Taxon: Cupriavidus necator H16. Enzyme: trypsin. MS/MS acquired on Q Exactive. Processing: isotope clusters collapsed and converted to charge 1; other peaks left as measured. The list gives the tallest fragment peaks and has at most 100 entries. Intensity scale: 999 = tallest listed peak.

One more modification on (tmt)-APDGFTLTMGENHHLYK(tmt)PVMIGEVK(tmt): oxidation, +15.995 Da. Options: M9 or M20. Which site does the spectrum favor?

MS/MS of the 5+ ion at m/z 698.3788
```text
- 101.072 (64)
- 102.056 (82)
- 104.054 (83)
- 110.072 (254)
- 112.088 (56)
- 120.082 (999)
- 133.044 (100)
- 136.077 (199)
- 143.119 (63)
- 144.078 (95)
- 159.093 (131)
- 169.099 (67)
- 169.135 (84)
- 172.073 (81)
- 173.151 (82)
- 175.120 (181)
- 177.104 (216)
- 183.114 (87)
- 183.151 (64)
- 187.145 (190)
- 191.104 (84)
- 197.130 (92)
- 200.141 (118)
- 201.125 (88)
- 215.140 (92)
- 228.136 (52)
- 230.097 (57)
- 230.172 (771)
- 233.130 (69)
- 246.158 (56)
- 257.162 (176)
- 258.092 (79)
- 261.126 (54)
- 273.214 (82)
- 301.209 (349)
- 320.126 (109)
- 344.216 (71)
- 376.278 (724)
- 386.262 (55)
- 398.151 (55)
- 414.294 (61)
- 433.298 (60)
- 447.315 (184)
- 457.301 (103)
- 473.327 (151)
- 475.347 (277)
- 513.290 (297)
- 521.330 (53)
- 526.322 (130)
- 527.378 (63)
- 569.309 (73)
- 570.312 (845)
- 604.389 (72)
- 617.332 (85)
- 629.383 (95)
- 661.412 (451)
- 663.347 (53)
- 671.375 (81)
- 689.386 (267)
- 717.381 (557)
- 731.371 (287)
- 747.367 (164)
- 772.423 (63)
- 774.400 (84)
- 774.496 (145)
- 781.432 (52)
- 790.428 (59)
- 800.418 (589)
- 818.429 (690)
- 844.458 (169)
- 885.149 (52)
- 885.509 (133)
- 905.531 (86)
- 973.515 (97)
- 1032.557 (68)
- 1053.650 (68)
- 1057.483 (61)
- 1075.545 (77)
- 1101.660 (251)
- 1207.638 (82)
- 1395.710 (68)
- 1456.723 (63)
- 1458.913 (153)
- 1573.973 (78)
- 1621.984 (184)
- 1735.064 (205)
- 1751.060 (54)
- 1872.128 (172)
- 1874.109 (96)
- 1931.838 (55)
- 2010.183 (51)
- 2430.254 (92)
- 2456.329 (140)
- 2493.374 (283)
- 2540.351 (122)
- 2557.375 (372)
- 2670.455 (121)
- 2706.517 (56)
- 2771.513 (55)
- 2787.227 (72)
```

Localization to M9 is in line with y8 at 1101.660, y10 at 1621.984 and y11 at 1735.064; localization to M20 is not. The answer is M9, corresponding to (tmt)-APDGFTLTM(ox)GENHHLYK(tmt)PVMIGEVK(tmt).

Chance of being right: 0.98
Peak assignments: 376.278 = y1; 475.347 = y2; 604.389 = y3; 661.412 = y4; 774.496 = y5; 905.531 = y6; 1101.660 = y8; 1458.913 = y9; 1621.984 = y10; 1735.064 = y11; 1872.128 = y12; 2456.329 = y17; 2557.375 = y18; 2670.455 = y19; 2771.513 = y20; 301.209 = b1; 513.290 = b3; 570.312 = b4; 717.381 = b5; 818.429 = b6; 1032.557 = b8; 2493.374 = y18-CH4SO; 2540.351 = y18-NH3; 800.418 = b6-H2O; 273.214 = a1; 689.386 = a5; 790.428 = a6; 169.135 = int. PV-CO; 187.145 = int. TL-CO; 197.130 = int. PV; 215.140 = int. TL; 320.126 = int. DGF; 521.330 = int. YK(tmt); 102.056 = immonium E; 104.054 = immonium M; 110.072 = immonium H; 120.082 = immonium F; 136.077 = immonium Y; 230.172 = cleaved tag